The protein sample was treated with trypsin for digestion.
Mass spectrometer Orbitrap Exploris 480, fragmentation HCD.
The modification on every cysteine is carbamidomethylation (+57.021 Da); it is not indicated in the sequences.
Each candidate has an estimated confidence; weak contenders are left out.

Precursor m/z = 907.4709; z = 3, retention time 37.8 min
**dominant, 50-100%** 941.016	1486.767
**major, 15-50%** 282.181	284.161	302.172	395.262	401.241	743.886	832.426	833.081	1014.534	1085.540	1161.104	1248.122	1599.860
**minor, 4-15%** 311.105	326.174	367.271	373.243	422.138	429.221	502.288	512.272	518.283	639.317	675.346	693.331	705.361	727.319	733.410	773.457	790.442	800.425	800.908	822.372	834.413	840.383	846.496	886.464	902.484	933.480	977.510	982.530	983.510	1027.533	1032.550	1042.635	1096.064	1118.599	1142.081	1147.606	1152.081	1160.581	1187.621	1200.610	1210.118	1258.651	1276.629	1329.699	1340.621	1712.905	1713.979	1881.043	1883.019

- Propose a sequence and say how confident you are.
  {"TSIVEYM[+15.9949]PALLPIEDADISKELEK": "near certain, 99%"}

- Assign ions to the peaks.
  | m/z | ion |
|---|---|
| 282.181 | internal-PAL |
| 284.161 | b3-18 |
| 302.172 | b3 |
| 311.105 | internal-YM[+15.9949] |
| 373.243 | a4 |
| 401.241 | b4 |
| 429.221 | internal-M[+15.9949]PAL |
| 512.272 | b5-18 |
| 518.283 | y4 |
| 733.410 | y6 |
| 743.886 | y13^2 |
| 800.425 | y14^2 |
| 822.372 | b7-18 |
| 840.383 | b7 |
| 846.496 | y7 |
| 941.016 | y17^2 |
| 982.530 | y18-64^2 |
| 1014.534 | y18^2 |
| 1032.550 | y9 |
| 1096.064 | y19^2 |
| 1152.081 | y20-17^2 |
| 1160.581 | y20^2 |
| 1210.118 | y21^2 |
| 1276.629 | y11 |
| 1486.767 | y13 |
| 1599.860 | y14 |

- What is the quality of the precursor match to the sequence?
  Calculated m/z: 907.4699; error: +1.1 ppm.

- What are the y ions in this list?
  y4, y6, y7, y9, y11, y13, y14, y17, y18, y19, y20 and y21.